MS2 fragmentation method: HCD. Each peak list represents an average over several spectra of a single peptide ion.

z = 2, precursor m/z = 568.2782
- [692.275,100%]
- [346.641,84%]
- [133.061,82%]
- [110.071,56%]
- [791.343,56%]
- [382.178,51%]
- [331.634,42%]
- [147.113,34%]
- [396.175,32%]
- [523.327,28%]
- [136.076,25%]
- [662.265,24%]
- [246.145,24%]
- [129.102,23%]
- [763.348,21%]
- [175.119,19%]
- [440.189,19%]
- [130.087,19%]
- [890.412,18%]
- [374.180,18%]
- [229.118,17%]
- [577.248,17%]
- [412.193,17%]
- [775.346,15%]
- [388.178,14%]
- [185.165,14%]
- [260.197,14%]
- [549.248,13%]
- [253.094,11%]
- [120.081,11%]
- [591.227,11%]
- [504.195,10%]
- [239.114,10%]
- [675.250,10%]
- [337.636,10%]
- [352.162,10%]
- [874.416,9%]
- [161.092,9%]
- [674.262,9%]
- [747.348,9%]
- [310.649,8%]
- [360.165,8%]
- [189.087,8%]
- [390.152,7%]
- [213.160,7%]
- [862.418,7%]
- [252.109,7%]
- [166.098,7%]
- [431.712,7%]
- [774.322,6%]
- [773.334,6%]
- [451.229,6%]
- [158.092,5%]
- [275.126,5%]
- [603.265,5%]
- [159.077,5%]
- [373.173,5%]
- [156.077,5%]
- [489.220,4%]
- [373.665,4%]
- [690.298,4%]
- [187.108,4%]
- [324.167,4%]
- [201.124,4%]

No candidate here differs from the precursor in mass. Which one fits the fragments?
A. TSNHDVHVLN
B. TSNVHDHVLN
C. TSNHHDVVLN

C, that is, TSNHHDVVLN.

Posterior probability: 0.99
Marked peaks:
692.275	b6
346.641	b6(2+)
133.061	y1
110.071	imm. H
791.343	b7
396.175	b7(2+)
246.145	y2
763.348	a7
440.189	b4
890.412	b8
229.118	y2-NH3
577.248	b5
412.193	a4
185.165	int. VL-CO
549.248	a5
253.094	int. HD
504.195	int. NHHD
675.250	b6-NH3
337.636	b6-H2O(2+)
352.162	int. HDV
161.092	a2
674.262	b6-H2O
189.087	b2
390.152	int. HHD
213.160	int. VL
862.418	a8
252.109	int. NH
774.322	b7-NH3
773.334	b7-H2O
451.229	int. HDVV
275.126	int. HH
489.220	int. HHDV